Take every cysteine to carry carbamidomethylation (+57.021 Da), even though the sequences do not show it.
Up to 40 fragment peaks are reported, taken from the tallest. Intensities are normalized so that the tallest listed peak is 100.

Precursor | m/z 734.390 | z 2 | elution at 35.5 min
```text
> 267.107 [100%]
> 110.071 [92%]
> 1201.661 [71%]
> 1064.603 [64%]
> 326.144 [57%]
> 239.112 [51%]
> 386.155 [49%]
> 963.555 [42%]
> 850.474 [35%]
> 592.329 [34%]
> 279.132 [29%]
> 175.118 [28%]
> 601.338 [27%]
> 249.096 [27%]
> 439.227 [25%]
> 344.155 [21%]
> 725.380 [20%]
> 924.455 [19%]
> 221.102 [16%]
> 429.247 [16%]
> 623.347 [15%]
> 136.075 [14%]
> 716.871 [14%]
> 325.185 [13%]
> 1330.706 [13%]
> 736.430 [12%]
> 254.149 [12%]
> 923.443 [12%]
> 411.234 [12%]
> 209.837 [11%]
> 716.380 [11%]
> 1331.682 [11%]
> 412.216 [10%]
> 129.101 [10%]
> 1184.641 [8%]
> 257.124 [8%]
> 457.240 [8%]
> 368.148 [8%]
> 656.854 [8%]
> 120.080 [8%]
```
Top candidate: HEHTLNLTALYR (firm, 99%)
Chemical formula: C65H102N20O19; Monoisotopic mass: 1466.7630 Da; Share of listed intensity explained: 68%; Observed mass: 1466.765 Da; Stretches of unproven order: T8-Y11
Peak labels: b2 = 267.11, H immonium = 110.07, y10 = 1201.66, y9 = 1064.60, a2 = 239.11, b3-18 = 386.16, y8 = 963.56, y7 = 850.47, y10-18^2 = 592.33, y1 = 175.12, y10^2 = 601.34, b2-18 = 249.10, prec-18^2 = 725.38, y5 = 623.35, Y immonium = 136.08, y11 = 1330.71, y6 = 736.43, y10-17 = 1184.64, y11-18^2 = 656.85

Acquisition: Protein cleavage by trypsin. The instrument in this experiment was Q Exactive HF-X.